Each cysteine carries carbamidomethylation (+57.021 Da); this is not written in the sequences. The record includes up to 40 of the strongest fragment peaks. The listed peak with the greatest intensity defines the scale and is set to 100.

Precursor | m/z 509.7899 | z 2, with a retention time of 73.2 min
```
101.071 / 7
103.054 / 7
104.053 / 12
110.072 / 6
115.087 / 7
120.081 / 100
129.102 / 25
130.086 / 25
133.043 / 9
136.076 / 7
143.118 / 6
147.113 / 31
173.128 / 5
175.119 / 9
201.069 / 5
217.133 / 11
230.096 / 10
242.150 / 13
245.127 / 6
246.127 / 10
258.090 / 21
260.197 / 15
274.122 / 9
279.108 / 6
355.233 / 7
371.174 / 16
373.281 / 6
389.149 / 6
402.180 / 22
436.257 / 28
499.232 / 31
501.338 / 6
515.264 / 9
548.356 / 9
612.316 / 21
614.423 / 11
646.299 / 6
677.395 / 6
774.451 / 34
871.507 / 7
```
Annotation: y1 +K (147.113), y2 +I (260.197), y3 +I (373.281), y4 +Q (501.338), y5 +I (614.423), y6 +C (774.451), y7 +P (871.507), y7++ (436.257), b2 +FP (245.127), b5 +CIQ (646.299), y1-H2O (129.102), y1-NH3 (130.086), a2 (217.133), int PC-CO (230.096), int IQ (242.150), int CI-CO (246.127), int PC (258.090), int CI (274.122), int IQI (355.233), int PCI (371.174), int CIQ (402.180), int PCIQ (499.232), int CIQI (515.264), int PCIQI (612.316), imm. Q (101.071), imm. F (120.081), imm. C(cam) (133.043)
Proposed peptides:
- FPCIQIIK: high, 99%
Mods: only the fixed ones
Theoretical neutral mass: 1017.5681 Da
Mass error: -2.8 ppm
Matched intensity: 85%
Measured neutral mass: 1017.565 Da
Order taken from the database: none

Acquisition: The sample comes from Arabidopsis thaliana. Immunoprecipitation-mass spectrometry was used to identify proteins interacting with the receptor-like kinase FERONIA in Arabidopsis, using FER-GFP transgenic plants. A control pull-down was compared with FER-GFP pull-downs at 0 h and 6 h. Digestion was done with trypsin. How were the spectra acquired? On Q Exactive Plus, using HCD.